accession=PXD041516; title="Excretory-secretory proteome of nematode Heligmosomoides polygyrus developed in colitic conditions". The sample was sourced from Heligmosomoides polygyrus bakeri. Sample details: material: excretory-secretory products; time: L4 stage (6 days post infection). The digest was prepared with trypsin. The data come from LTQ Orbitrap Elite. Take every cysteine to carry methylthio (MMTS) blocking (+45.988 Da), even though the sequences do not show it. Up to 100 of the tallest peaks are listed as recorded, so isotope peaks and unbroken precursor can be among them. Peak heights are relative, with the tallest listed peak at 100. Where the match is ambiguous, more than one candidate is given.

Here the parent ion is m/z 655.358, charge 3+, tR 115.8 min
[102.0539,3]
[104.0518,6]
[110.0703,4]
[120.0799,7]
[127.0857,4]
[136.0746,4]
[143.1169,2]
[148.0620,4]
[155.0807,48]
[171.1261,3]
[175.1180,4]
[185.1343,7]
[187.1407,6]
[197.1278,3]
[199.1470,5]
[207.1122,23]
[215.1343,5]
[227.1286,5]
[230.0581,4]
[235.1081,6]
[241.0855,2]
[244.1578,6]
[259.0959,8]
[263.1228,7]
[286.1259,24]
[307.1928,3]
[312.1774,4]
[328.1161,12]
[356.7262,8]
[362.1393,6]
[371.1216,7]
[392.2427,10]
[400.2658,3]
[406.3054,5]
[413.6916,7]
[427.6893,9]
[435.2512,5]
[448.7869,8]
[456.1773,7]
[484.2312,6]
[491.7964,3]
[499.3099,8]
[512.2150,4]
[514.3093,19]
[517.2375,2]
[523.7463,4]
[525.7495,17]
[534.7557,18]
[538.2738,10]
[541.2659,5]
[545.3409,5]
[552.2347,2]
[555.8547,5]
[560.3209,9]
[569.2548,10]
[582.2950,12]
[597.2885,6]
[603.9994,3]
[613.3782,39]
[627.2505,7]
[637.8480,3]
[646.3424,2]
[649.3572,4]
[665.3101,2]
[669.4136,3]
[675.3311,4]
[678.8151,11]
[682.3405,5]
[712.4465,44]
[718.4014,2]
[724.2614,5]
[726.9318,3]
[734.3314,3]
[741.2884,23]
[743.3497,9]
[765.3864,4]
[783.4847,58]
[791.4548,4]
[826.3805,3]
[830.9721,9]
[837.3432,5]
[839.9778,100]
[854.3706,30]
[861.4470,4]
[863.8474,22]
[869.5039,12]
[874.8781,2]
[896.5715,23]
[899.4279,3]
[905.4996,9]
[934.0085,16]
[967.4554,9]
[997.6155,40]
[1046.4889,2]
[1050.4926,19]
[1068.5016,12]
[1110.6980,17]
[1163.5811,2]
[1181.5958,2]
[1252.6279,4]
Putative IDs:
1. PGMPEDNILTLAVVNRPK [99%]
Modifications: none | Explained intensity: 66% | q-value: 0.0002 | Protein: Venom allergen/ancylostoma secreted protein-like 3 isoform 1 (G4XWX0) | Measured neutral mass: 1963.052 Da | Specificity: one end was not made by the enzyme | Residues the ladder does not order: R16-K18
Fragment matches:
  102.0539 imm E
  104.0518 imm M
  127.0857 a2
  155.0807 b2
  286.1259 b3
  307.1928 y5(2+)
  356.7262 y6(2+)
  392.2427 y7(2+)
  400.2658 y3
  448.7869 y8(2+)
  499.3099 y9(2+)
  512.2150 b5
  514.3093 y4
  555.8547 y10(2+)
  560.3209 y15(3+)
  569.2548 internal PEDNI
  603.9994 y16(3+)
  613.3782 y5
  627.2505 b6
  649.3572 precursor-H2O(3+)
  669.4136 y12(2+)
  682.3405 internal PEDNIL
  712.4465 y6
  724.2614 b7-NH3
  726.9318 y13(2+)
  741.2884 b7
  783.4847 y7
  791.4548 y14(2+)
  826.3805 a8
  830.9721 y15-H2O(2+)
  837.3432 b8-NH3
  839.9778 y15(2+)
  854.3706 b8
  896.5715 y8
  905.4996 y16(2+)
  934.0085 y17(2+)
  967.4554 b9
  997.6155 y9
  1050.4926 b10-H2O
  1068.5016 b10
  1110.6980 y10
  1163.5811 b11-H2O
  1181.5958 b11
  1252.6279 b12